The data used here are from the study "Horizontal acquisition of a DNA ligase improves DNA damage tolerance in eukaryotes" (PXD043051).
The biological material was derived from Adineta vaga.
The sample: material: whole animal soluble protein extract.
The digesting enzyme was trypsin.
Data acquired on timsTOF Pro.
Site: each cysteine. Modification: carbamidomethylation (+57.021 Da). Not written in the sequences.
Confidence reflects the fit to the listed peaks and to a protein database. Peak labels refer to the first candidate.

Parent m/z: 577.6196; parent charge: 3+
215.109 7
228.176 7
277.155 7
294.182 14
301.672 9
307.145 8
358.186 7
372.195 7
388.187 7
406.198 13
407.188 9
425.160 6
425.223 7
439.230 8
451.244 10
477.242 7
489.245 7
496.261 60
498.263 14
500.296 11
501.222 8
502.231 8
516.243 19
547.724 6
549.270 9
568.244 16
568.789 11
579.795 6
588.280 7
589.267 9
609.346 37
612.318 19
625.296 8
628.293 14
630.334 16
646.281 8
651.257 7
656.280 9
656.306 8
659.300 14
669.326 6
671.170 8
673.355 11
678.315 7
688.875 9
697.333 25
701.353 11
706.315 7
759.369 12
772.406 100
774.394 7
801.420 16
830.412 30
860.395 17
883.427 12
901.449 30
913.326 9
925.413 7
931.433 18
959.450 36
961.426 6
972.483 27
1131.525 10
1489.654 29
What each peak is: y2 +FK at 294.182 | y3 +M at 425.223 | y4 +A at 496.261 | y5 +L at 609.346 | y6 +Y at 772.406 | y7 +E at 901.449 | y8 +A at 972.483 | b5 at 630.334 | b6 +E at 759.369 | b7 +A at 830.412 | b8 +E at 959.450 | y2-17 at 277.155 | y7-18 at 883.427 | b5-18 at 612.318 | b7-17^2 at 407.188 | int. EYL-18 at 388.187 | int. EYL at 406.198
Possible peptides: {"MKQELEAEYLAMFK": 0.99}
PTMs: none
Chemical formula: C78H123N17O23S2
Mass error: -2.9 ppm
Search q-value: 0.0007
Measured neutral mass: 1729.837 Da
Order not fixed by the main ion series: M1-L5, F13-K14